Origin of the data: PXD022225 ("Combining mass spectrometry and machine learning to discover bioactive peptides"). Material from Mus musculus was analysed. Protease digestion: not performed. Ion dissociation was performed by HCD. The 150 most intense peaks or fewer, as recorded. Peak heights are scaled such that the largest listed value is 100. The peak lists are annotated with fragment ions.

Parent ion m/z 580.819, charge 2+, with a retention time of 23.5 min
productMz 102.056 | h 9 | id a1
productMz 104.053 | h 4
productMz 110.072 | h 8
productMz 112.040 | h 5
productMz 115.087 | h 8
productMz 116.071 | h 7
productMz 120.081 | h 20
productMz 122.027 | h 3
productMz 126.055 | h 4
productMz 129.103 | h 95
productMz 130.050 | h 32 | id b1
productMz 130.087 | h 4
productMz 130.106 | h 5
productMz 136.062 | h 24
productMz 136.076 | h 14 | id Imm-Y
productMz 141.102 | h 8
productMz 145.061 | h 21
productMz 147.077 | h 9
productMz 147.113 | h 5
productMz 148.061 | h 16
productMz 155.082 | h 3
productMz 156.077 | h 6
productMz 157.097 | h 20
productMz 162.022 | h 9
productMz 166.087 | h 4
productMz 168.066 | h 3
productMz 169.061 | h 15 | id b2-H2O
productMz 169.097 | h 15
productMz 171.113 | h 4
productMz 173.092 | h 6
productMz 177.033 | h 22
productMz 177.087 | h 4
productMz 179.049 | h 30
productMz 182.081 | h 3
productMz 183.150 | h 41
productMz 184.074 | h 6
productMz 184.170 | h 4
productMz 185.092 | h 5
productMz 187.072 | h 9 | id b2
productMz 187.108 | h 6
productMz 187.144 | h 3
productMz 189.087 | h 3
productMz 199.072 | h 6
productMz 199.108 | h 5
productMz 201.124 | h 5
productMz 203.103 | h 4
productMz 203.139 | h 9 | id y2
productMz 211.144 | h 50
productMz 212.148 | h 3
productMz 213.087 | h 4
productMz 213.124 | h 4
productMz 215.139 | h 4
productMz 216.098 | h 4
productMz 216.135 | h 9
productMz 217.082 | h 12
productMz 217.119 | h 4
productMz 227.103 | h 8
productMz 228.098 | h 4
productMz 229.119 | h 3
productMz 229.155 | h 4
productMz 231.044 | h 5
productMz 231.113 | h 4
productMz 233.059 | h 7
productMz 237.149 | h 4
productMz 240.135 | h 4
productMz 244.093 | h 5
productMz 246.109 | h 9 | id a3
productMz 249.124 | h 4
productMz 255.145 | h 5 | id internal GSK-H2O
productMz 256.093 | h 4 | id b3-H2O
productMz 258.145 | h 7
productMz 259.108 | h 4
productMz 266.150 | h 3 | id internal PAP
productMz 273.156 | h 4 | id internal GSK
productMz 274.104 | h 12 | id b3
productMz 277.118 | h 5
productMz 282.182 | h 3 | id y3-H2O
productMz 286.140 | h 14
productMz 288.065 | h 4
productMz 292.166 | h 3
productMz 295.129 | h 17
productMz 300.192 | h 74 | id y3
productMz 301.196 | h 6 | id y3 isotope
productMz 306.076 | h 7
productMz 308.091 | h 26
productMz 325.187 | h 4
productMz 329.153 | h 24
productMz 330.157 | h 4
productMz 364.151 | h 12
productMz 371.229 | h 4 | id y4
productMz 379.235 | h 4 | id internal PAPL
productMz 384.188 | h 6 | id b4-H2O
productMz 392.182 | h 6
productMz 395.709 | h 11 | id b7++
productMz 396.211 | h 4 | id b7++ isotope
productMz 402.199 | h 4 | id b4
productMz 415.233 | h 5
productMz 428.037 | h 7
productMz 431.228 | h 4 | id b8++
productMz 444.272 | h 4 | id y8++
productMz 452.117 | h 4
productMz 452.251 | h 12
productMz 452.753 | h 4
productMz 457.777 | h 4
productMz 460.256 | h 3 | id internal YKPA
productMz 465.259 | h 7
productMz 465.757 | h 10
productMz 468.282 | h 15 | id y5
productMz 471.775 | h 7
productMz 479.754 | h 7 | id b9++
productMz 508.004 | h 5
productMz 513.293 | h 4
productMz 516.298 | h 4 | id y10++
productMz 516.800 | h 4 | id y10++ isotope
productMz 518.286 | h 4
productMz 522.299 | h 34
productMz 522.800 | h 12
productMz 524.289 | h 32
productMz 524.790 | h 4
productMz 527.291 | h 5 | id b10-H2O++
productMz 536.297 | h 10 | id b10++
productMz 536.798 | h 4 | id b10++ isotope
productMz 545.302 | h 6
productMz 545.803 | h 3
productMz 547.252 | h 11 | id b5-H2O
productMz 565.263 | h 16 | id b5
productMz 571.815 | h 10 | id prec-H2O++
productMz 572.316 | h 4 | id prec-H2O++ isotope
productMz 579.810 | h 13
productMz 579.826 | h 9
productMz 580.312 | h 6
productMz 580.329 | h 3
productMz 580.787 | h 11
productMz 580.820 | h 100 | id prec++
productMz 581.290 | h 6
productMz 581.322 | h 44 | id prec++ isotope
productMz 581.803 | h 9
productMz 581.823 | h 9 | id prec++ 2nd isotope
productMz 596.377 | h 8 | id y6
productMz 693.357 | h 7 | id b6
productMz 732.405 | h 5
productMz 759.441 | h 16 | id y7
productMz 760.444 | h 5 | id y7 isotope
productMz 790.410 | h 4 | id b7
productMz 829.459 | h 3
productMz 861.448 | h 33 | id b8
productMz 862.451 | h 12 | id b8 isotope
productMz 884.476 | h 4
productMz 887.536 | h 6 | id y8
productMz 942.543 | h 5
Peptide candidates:
1. (ac)-SGSKYKPAPLA	very strong, 99%
Chemical formula: C53H85N13O16
Calculated monoisotopic mass: 1159.6237 Da
Cleavages seen: 10 of 10
From protein: NADH dehydrogenase [ubiquinone] 1 beta subcomplex subunit 4 (Ndufb4, Q9CQC7)
Observed mass: 1159.623 Da